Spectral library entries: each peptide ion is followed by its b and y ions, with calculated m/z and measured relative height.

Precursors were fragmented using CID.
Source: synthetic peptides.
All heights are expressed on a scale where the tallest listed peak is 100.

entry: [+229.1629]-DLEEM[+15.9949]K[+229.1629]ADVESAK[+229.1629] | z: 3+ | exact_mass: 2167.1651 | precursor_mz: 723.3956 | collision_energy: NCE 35
          mass  rel. int. [%]     Annotation
       534.345             20             y3
       587.324             10             b3
       646.352             10          b7^2+
       663.387             10             y4
       703.866            100          b8^2+
       753.400             10          b9^2+
       762.456             60             y5
       817.921             10         b10^2+
       912.495             10         y12^2+

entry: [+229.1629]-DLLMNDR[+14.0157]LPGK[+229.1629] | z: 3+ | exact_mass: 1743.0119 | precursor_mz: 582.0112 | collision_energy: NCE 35
          mass  rel. int. [%]     Annotation
       188.642              4          y1^2+
       265.679             12          y3^2+
       322.221              4          y4^2+
       345.197             18             b1
       376.276             12             y1
       407.279            100          y5^2+
       433.297             11             y2
       458.281             15             b2
       464.793              7          y6^2+
       521.814             13          y7^2+
       530.350             82             y3
       551.300             31          b7^2+
       571.365             27             b3
       587.334              2          y8^2+
       607.842              6          b8^2+
       643.434             34             y4
       656.368              7          b9^2+
       684.879              3         b10^2+
       700.418             42         y10^2+
       702.406             16             b4
       813.551              2             y5
       816.449              8             b5
       931.476             38             b6
      1101.592              1             b7
      1214.677              2             b8

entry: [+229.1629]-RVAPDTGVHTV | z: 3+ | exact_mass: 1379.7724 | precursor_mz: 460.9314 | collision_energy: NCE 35
          mass  rel. int. [%]     Annotation
       193.639              7          b1^2+
       219.134             14             y2
       356.193              3             y3
       384.732             69          b5^2+
       386.271              7             b1
       413.209             28          y8^2+
       448.727             69          y9^2+
       463.766              3          b7^2+
       498.261              7         y10^2+
       513.301             59          b8^2+
       581.830            100          b9^2+
       613.330             21             y6
       632.354              7         b10^2+
      1025.594              3             b8

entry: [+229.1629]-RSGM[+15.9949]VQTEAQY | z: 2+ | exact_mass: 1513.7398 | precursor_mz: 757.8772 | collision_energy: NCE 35
          mass  rel. int. [%]     Annotation
       310.140              4             y2
       381.177              3             y3
       386.271              4             b1
       452.747              4          b6^2+
       473.303              3             b2
       503.271              5          b7^2+
       510.219              1             y4
       530.325              3             b3
       567.792             34          b8^2+
       603.311             19          b9^2+
       611.267              8             y5
       667.340            100         b10^2+
       677.360              9             b4
       739.326              2             y6
       776.429              5             b5
       904.487              6             b6
      1005.535              2             b7
      1042.451              1             y9
      1129.483              1            y10
      1134.578              7             b8
      1205.615             10             b9

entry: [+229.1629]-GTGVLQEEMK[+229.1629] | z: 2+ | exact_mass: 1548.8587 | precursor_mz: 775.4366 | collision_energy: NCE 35
          mass  rel. int. [%]     Annotation
       287.192              8             b1
       376.276             73             y1
       388.239             16             b2
       445.261             31             b3
       507.316             70             y2
       544.329             67             b4
       632.344              6          y9^2+
       636.359             64             y3
       657.413             56             b5
       765.401             94             y4
       785.472             33             b6
       893.460             45             y5
       914.514             67             b7
      1006.544            100             y6
      1043.557             73             b8
      1105.612             11             y7
      1162.634             36             y8
      1174.598             44             b9
      1263.682             17             y9

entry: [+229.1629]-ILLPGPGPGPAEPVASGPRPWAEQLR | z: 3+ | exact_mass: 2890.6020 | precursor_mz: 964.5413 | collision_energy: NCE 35
          mass  rel. int. [%]     Annotation
       343.254              9             b1
       416.262              2             y3
       456.338             20             b2
       569.422             30             b3
       616.341              1             y5
       648.844              1         y11^2+
       723.497              6             b5
       782.423             16         y14^2+
       877.571              2             b7
       899.473              2             y7
       930.989              3         y17^2+
      1008.026              7         y19^2+
      1031.645              1             b9
      1036.537              2         y20^2+
      1085.064              7         y21^2+
      1113.574              9         y22^2+
      1162.101            100         y23^2+
      1209.649              2            y10
      1218.643             14         y24^2+
      1238.681              3         b23^2+
      1275.185             21         y25^2+
      1302.710              1         b24^2+
      1328.778              4            b12
      1359.252              2         b25^2+
      1367.718              5            y12
      1563.839              2            y14

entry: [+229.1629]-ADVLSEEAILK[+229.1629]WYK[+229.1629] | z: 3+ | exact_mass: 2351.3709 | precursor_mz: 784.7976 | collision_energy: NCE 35
          mass  rel. int. [%]     Annotation
       301.207              6             b1
       376.276             27             y1
       416.234             52             b2
       515.303             22             b3
       539.339             41             y2
       541.842             19          y4^2+
       598.384             33          y5^2+
       628.387             26             b4
       654.926             14          y6^2+
       690.444             45          y7^2+
       715.419             12             b5
       725.418             66             y3
       754.966             26          y8^2+
       814.487            100         b11^2+
       819.487             10          y9^2+
       844.461             19             b6
       863.003             33         y10^2+
       907.527             38         b12^2+
       919.545             34         y11^2+
       969.079             80         y12^2+
       973.504             28             b7
       989.059             31         b13^2+
      1026.593             24         y13^2+
      1044.541             31             b8
      1082.676             29             y4
      1157.625             21             b9
      1195.760             18             y5
      1270.709             13            b10
      1308.844              4             y6
      1379.881              2             y7
      1627.967              2            b11
      1724.999              1            y10

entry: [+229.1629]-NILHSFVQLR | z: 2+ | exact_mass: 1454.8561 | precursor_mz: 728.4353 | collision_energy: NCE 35
          mass  rel. int. [%]     Annotation
       288.203              5             y2
       344.213             63             b1
       375.219              2          y6^2+
       397.740             16          b5^2+
       416.262              8             y3
       457.297             69             b2
       471.274             15          b6^2+
       500.290              1          y8^2+
       515.330              9             y4
       520.808             32          b7^2+
       570.381             78             b3
       584.837             55          b8^2+
       641.379             17          b9^2+
       662.398             20             y5
       707.440             42             b4
       749.430             55             y6
       794.472             12             b5
       886.489            100             y7
       941.541             13             b6
       999.573             89             y8
      1040.609             22             b7
      1112.657             33             y9
      1168.668             13             b8
      1281.752             16             b9

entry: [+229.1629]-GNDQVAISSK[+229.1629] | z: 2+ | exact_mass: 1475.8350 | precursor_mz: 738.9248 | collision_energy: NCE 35
          mass  rel. int. [%]     Annotation
       287.192              2             b1
       376.276             11             y1
       401.235              5             b2
       463.308             13             y2
       516.262            100             b3
       550.340             46             y3
       644.320             27             b4
       663.424             22             y4
       734.461             10             y5
       743.389              6             b5
       814.426             28             b6
       833.529             13             y6
       927.510             29             b7
       961.588             76             y7
      1014.542              7             b8
      1076.615              4             y8
      1101.574              3             b9
      1190.658              3             y9

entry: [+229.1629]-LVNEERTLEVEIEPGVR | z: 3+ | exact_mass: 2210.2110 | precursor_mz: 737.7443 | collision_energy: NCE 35
          mass  rel. int. [%]     Annotation
       343.254              5             b1
       428.262             47             y4
       442.323              4             b2
       485.780              6          b6^2+
       514.275              1          y9^2+
       536.303              2          b7^2+
       556.366              5             b3
       557.304              5             y5
       592.845              3          b8^2+
       657.367             26          b9^2+
       670.388             11             y6
       685.408             28             b4
       699.391             14         y12^2+
       706.901              8         b10^2+
       763.912             53         y13^2+
       771.422             44         b11^2+
       799.431              7             y7
       814.451              9             b5
       827.964             25         b12^2+
       885.455              5         y15^2+
       892.486            100         b13^2+
       898.499             12             y8
       934.989             10         y16^2+
       941.012              2         b14^2+
       969.523             10         b15^2+
       970.552              6             b6
      1019.057              9         b16^2+
      1027.542             16             y9
      1140.626              3            y10
      1241.674              4            y11
      1313.726              1             b9

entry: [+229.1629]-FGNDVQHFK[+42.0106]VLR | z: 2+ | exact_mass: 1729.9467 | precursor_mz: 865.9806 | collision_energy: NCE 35
          mass  rel. int. [%]     Annotation
       288.203              2             y2
       377.239             54             b1
       387.271              5             y3
       434.260              8             b2
       485.285              1          y7^2+
       514.262              6          b7^2+
       548.303              9             b3
       557.377              8             y4
       587.796             14          b8^2+
       592.333             10          y9^2+
       649.354             11         y10^2+
       663.330            100             b4
       672.849             48          b9^2+
       677.865              9         y11^2+
       704.445             15             y5
       722.383             23         b10^2+
       762.398             11             b5
       778.925             22         b11^2+
       841.504             19             y6
       890.457             25             b6
       969.563             20             y7
      1027.516             13             b7
      1068.631             97             y8
      1174.584             11             b8
      1183.658             13             y9
      1297.701              4            y10
      1344.690              5             b9
      1354.723             39            y11
      1443.758              7            b10
      1556.842             16            b11

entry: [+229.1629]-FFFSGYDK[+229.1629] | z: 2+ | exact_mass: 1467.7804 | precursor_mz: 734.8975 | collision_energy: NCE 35
          mass  rel. int. [%]     Annotation
       376.276             84             y1
       377.239             39             b1
       491.303             10             y2
       524.307             35             b2
       654.366              8             y3
       671.375             27             b3
       711.387             21             y4
       758.407             12             b4
       798.419             35             y5
       815.429              7             b5
       945.488             37             y6
       978.492              8             b6
      1092.556             46             y7
      1093.519            100             b7

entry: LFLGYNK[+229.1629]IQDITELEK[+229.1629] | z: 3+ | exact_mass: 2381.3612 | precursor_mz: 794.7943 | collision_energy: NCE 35
          mass  rel. int. [%]     Annotation
       261.160              2             b2
       374.244              4             b3
       376.276             63             y1
       431.265              2             b4
       481.292              4          y6^2+
       505.318            100             y2
       533.318             10          b7^2+
       589.860             15          b8^2+
       594.329              8             b5
       602.835              4          y8^2+
       618.402             83             y3
       653.890             10          b9^2+
       659.377             21          y9^2+
       708.372             44             b6
       711.403             50         b10^2+
       747.445             48             y4
       767.945            100         b11^2+
       818.469             21         b12^2+
       838.006             10         y10^2+
       848.493             88             y5
       882.990             35         b13^2+
       895.027             29         y11^2+
       939.532             46         b14^2+
       961.577             17             y6
       976.559             15         y12^2+
      1004.054             29         b15^2+
      1005.070             52         y13^2+
      1061.612             10         y14^2+
      1065.629             12             b7
      1076.604             25             y7
      1178.714             10             b8
      1204.662             15             y8
      1306.772              2             b9
      1317.746              4             y9
      1421.799              2            b10

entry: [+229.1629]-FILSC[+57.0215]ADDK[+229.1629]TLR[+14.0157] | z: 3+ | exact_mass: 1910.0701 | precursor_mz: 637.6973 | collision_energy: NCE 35
          mass  rel. int. [%]     Annotation
       189.135             11             y1
       302.219              5             y2
       377.239             13             b1
       380.766             82          y4^2+
       403.266              3             y3
       438.279            100          y5^2+
       490.323             19             b2
       495.793              5          y6^2+
       531.311              7          y7^2+
       603.407             19             b3
       611.327              5          y8^2+
       654.843             12          y9^2+
       690.439              9             b4
       711.385             22         y10^2+
       754.913             10          b9^2+
       760.524              9             y4
       767.927             24         y11^2+
       805.437             33         b10^2+
       850.469              6             b5
       861.979             47         b11^2+
       875.551              4             y5
       921.507              3             b6
       990.578              3             y6
      1036.533             38             b7
      1061.615              1             y7
      1151.560             23             b8